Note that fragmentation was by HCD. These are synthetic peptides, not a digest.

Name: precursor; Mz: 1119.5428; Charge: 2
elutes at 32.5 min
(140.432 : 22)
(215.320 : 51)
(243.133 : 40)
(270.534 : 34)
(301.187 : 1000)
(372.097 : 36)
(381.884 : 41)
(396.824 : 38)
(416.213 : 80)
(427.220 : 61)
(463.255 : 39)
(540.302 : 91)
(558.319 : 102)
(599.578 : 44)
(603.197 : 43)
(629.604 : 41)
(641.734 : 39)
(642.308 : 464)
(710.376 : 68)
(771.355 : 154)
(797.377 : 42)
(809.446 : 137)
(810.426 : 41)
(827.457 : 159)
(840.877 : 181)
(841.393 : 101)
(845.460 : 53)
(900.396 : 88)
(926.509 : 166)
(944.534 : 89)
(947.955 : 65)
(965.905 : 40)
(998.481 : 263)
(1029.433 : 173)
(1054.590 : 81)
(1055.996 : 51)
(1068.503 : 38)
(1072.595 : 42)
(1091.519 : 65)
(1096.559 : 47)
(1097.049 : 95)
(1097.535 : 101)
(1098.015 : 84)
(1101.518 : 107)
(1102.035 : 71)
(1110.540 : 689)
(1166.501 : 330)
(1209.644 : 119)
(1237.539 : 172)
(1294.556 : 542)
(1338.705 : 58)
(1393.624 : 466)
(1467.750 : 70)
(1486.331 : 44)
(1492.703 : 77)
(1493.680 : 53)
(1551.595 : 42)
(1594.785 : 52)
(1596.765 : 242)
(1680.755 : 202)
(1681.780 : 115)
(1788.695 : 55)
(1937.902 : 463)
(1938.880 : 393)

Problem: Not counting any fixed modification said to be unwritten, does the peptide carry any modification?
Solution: No reportable modification.

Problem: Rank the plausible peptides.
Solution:
#1 LETTISTVVGAHEEEPEDGPK 0.99

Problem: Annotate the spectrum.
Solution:
ion	m/z
b2	243.133
y3	301.187
y4	416.213
b4-H2O	427.220
b5-H2O	540.302
b5	558.319
y6	642.308
y7	771.355
y15++	797.377
b8-H2O	827.457
y16++	840.877
b8	845.460
y8	900.396
b9-H2O	926.509
b9	944.534
y18++	947.955
y19++	998.481
y9	1029.433
b11-H2O	1054.590
b11	1072.595
precursor-H2O++	1110.540
y10	1166.501
b12	1209.644
y11	1237.539
y12	1294.556
b13	1338.705
y13	1393.624
b14	1467.750
y14	1492.703
b15	1596.765
y16	1680.755
b18	1937.902